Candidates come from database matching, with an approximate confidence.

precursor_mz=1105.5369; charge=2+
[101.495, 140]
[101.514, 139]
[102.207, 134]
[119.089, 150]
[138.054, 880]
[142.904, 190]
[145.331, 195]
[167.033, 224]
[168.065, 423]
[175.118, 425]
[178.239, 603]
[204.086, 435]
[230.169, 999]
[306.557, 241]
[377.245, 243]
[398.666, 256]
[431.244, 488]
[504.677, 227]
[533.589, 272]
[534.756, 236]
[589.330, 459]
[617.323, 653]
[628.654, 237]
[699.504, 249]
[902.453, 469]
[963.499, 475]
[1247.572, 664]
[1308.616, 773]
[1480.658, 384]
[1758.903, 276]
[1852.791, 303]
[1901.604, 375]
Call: [TMT6plex]-SNWLGDSEEPLTGFSWR - 90%
Modified residues: a TMT 6/10/11-plex tag on the N-terminus; Chemical formula: C97[13C]4H145N24[15N]O31; Calculated monoisotopic mass: 2209.0643 Da; Mass error: -2.3 ppm; Explained intensity: 47%; Backbone bonds with an ion: 6 of 16; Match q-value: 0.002; Protein's organism: Felis catus; Measured neutral mass: 2209.059 Da; Order taken from the database: S1-N2, G5-D6, S7-E9, P10-W16
Annotated peaks: 175.118 = y1, 230.169 = cleaved tag, 431.244 = b2, 589.330 = a3, 617.323 = b3, 902.453 = b6, 963.499 = y8, 1247.572 = b9, 1308.616 = y11, 1480.658 = y13

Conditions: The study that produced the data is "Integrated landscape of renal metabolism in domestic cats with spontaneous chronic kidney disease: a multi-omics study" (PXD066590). Source organism: Felis catus. Recorded for this sample: material: kidney cortex. Digestion was done with trypsin. Data acquired on Orbitrap Fusion Lumos.